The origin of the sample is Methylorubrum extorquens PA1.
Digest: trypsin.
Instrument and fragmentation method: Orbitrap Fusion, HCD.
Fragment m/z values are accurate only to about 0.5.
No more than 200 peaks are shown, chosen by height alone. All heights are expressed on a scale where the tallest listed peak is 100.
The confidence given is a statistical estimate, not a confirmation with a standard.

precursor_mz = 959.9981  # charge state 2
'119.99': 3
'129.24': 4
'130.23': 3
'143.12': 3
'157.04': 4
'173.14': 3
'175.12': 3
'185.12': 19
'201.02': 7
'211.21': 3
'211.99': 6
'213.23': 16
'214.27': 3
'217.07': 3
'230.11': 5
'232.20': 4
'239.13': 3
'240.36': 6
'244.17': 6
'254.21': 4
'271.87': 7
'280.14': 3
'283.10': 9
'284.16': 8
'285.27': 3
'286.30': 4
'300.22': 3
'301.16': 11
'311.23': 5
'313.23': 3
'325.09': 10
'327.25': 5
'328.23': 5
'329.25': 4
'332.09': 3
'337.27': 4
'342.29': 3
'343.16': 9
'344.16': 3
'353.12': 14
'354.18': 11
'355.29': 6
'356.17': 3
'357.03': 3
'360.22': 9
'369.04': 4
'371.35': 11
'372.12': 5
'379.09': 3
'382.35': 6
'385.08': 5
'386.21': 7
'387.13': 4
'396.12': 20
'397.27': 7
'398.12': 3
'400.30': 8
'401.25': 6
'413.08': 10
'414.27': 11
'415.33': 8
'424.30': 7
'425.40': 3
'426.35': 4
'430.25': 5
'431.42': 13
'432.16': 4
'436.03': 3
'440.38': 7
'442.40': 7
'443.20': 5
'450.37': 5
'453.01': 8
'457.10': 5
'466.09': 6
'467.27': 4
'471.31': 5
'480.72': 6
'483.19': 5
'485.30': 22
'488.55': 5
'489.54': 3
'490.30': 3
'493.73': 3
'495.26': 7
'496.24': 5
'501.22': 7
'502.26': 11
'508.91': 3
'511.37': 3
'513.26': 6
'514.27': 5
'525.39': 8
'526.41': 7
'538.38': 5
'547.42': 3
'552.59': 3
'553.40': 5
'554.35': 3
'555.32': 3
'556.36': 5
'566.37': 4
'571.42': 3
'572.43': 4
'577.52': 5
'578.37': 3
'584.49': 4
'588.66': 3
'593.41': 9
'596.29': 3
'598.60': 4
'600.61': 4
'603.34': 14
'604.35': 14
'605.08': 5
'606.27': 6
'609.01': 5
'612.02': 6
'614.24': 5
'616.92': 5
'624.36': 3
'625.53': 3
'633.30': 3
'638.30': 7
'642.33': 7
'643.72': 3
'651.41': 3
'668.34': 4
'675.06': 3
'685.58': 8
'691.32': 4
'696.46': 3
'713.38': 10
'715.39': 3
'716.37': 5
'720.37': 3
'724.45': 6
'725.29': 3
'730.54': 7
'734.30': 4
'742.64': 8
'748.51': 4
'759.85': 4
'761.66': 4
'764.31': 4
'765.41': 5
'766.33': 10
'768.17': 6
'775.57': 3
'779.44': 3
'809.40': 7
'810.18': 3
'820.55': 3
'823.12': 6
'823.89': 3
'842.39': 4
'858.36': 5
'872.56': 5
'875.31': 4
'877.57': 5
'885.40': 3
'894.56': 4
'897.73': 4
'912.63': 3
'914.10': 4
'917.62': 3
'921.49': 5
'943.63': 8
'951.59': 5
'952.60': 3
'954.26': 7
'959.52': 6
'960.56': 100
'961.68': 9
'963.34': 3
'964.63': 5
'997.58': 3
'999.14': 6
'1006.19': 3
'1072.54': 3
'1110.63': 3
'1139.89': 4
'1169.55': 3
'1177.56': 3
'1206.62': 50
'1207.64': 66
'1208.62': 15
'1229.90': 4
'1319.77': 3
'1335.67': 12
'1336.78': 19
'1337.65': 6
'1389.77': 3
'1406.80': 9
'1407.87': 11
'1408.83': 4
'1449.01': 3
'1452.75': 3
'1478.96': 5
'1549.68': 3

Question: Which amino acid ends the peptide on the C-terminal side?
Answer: R, arginine.

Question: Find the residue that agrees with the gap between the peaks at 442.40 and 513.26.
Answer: Gap 70.86: alanine (A), residue mass 71.04.

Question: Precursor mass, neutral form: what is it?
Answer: In daltons, 1917.982, from (m/z − 1.00728) × 2.

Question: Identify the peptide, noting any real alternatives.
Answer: LVASAAAEPTELYTAAQGR, 0.99

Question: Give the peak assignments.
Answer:
1206.62  y_11
485.30  a_6 or y_5-NH3
185.12  a_2
213.23  b_2
603.34  y_6
1335.67  y_12
502.26  y_5
414.27  a_5 or y_4-NH3
371.35  b_4
766.33  y_7
713.38  b_8
343.16  y_3-NH3 or a_4
360.22  y_3
1406.80  y_13
284.16  b_3
424.30  b_5-H2O
442.40  b_5
495.26  b_6-H2O
513.26  b_6
556.36  a_7
232.20  y_2
566.37  b_7-H2O
175.12  y_1
425.40  b_5-H2O isotope

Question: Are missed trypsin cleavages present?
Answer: Zero.

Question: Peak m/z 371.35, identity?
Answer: What appears at m/z 371.35 is b_4, namely the first 4 residues (LVAS), charge 1+.

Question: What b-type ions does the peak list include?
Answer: b2, b3, b4, b5, b6 and b8.